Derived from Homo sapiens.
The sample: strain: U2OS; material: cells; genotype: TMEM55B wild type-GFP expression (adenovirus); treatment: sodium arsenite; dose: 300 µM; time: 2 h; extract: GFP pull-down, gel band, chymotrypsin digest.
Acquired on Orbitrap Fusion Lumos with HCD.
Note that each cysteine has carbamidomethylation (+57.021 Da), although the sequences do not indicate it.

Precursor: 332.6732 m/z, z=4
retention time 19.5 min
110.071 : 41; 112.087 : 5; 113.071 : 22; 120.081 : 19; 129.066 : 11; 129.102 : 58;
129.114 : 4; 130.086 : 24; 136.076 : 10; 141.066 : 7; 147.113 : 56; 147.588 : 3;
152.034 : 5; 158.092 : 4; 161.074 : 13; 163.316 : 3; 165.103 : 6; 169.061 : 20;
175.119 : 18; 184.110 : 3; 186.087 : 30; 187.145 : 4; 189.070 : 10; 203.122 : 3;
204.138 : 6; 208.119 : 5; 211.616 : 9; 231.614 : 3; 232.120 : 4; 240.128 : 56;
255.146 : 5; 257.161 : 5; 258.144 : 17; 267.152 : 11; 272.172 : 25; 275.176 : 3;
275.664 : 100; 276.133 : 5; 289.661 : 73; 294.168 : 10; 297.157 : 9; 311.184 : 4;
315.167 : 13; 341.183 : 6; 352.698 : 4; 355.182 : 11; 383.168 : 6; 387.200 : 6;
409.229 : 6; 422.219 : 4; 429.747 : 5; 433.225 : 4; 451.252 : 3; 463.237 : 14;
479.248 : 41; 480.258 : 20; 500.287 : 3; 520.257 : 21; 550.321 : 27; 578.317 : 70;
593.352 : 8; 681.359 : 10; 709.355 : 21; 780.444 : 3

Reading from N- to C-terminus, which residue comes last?
K, lysine.

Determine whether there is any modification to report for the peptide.
Nope.

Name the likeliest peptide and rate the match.
RHQGVMVGMGQK, 99%

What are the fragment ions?
147.113: y1, 275.176: y2, 463.237: y4, 232.120: y4^2+, 520.257: y5, 294.168: b2, 147.588: b2^2+, 422.219: b3, 211.616: b3^2+, 479.248: b4, 240.128: b4^2+, 578.317: b5, 289.661: b5^2+, 709.355: b6, 355.182: b6^2+, 433.225: b8^2+, 129.102: y1-H2O, 130.086: y1-NH3, 257.161: y2-H2O, 258.144: y2-NH3, 315.167: y3-NH3, 231.614: b4-NH3^2+, 129.114: a1, 451.252: a4, 550.321: a5, 681.359: a6, 158.092: int(QG-CO), 161.074: int(GM-CO), 186.087: int(QG), 189.070: int(GM), 110.071: immonium H, 112.087: immonium R-NH3

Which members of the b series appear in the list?
b2, b3, b4, b5, b6 and b8.

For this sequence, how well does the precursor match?
The calculated m/z is 332.6735, so the error is -0.9 ppm.

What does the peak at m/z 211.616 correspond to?
m/z 211.616 is assigned as b3^2+, that is, the first 3 residues (RHQ), charge 2+.

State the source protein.
Actin, cytoplasmic 2 (ACTG1, P63261), residues 39 to 50; the same sequence is also encoded elsewhere (other genes: 6).